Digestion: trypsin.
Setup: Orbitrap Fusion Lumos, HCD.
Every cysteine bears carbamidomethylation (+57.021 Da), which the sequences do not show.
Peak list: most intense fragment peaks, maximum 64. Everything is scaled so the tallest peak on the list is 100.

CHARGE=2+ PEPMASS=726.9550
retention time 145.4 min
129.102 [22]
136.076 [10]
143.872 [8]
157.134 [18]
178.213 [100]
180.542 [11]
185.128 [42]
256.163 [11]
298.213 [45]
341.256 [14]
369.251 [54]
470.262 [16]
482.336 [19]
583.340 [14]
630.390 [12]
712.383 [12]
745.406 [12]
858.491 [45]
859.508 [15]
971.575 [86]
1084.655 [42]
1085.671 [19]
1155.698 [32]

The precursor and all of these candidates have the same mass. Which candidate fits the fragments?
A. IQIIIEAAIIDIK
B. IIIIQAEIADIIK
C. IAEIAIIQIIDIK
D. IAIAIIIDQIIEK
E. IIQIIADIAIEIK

Best fit: D

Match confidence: near certain, 99%
Annotation:
m/z 971.575: y8
m/z 369.251: b4
m/z 298.213: b3
m/z 858.491: y7
m/z 1084.655: y9
m/z 185.128: b2
m/z 1155.698: y10
m/z 129.102: y1-H2O
m/z 482.336: b5
m/z 157.134: a2
m/z 470.262: internal IIDQ
m/z 341.256: a4
m/z 745.406: y6
m/z 630.390: y5
m/z 256.163: internal AIA